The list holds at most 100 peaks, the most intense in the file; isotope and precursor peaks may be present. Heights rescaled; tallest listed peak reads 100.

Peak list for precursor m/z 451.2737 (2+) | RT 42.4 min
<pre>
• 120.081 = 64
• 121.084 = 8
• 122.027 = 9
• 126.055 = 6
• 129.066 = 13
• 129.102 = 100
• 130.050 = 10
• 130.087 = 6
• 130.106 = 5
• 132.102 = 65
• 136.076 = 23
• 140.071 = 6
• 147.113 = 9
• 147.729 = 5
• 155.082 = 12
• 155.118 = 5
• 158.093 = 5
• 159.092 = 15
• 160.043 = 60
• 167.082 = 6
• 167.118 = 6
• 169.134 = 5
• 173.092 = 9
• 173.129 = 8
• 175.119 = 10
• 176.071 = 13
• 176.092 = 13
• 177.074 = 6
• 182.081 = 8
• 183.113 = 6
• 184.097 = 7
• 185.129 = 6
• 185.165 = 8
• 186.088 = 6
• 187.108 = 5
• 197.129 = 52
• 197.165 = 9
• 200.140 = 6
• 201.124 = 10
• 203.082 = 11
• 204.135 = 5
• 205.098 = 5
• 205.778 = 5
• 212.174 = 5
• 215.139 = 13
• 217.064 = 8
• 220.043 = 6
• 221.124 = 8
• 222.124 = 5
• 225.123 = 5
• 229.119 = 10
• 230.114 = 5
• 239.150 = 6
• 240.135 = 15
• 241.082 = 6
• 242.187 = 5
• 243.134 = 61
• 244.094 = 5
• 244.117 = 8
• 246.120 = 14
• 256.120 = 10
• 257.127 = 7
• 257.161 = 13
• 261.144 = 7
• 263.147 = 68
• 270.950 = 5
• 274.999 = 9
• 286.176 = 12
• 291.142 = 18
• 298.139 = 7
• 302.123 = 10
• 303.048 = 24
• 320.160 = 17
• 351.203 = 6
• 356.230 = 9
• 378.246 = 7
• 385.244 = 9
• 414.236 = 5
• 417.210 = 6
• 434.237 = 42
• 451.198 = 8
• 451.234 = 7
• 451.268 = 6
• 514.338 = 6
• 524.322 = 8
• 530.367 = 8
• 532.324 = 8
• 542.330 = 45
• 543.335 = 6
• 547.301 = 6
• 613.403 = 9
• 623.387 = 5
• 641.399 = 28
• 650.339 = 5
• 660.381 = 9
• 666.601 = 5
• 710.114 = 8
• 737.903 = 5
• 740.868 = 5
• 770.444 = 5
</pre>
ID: KQTALVEL [firm]
Modifications: none
Molecular formula: C40H72N10O13
Calculated mass: 900.5280 Da
Mass error: +5.3 ppm
Bond coverage: 4 of 7
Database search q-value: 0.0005
Peptide ends: one end was not made by the enzyme
Order not shown by the fragments: K1-Q2, T3-L5
Labelled peaks: 132.102 = y1 | 261.144 = y2 | 257.161 = b2 | 542.330 = b5 | 641.399 = b6 | 770.444 = b7 | 243.134 = y2-H2O | 239.150 = b2-H2O | 240.135 = b2-NH3 | 524.322 = b5-H2O | 623.387 = b6-H2O | 514.338 = a5 | 613.403 = a6 | 451.268 = precursor++ | 286.176 = internal TAL | 385.244 = internal TALV | 414.236 = internal QTAL | 543.335 = b5 isotope

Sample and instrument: Source species: Homo sapiens. Conditioned medium collected 24 h after 10 µM forskolin stimulation; 10 kDa filtrate peptides desalted by C18 and SCX STAGE tips; nano-LC on Poroshell C18 (95 min gradient), Orbitrap HF-X, data-dependent top-15 HCD. Sample details: material: organoid conditioned medium; treatment: forskolin; dose: 10 µM; time: 24 h secretion after 5 days differentiation; extract: 10 kDa filtrate, endogenous peptides. Digest: trypsin. The technique used to fragment the peptides was HCD.